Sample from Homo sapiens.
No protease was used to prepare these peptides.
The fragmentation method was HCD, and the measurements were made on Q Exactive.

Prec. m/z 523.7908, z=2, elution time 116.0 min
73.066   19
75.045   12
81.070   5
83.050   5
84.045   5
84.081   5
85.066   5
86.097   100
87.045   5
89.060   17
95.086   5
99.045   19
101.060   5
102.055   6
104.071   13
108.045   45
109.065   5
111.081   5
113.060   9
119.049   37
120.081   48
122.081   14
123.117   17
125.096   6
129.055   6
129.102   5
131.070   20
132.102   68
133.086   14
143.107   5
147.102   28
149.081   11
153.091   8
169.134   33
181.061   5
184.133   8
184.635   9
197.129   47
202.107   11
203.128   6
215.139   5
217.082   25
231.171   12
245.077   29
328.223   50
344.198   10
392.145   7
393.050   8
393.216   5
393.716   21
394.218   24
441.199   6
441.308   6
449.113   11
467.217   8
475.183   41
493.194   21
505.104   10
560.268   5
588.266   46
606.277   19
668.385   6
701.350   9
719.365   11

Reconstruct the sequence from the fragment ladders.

The precursor is at m/z 523.7908, its charge is 2+, and its neutral mass is 1045.567 Da.

Stepping through the y ions from the C-terminus, beginning from water plus a proton (19.018):
y1 132.102: +113.084 = L/I
y2 231.171: +99.069 = V
y3 328.223: +97.052 = P
y4 441.308: +113.085 = L/I
Last y -> MH+ (whole peptide): 605.27 = residues left unassigned

Starting from a proton (1.007), the b series reads from the N-terminus:
b2 245.077: +244.070 = tentatively D + E, or M(+15.99) + P, order unknown
b3 392.145: +147.068 = F
b4 493.194: +101.049 = T
b5 606.277: +113.083 = L/I
b6 719.365: +113.088 = L/I
Difference between MH+ less water and the last b ion: 309.20 = residues left unassigned

That gives <244.070>FTLLPVL; these steps do not settle the rest. Read L as L or I.

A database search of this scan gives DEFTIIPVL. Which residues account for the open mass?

244.070: DE, 244.070 by calculation
Peptide mass: 1045.570 Da (calculated).

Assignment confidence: 99%
Fragment matches:
132.102	y_1 +L
231.171	y_2 +V
328.223	y_3 +P
441.308	y_4 +I
245.077	b_2 +DE
392.145	b_3 +F
493.194	b_4 +T
606.277	b_5 +I
719.365	b_6 +I
475.183	b_4-H2O
588.266	b_5-H2O
701.350	b_6-H2O
217.082	a_2
169.134	PV-CO internal
197.129	PV internal
215.139	TI internal
84.045	E-H2O immonium
86.097	L/I immonium
102.055	E immonium
120.081	F immonium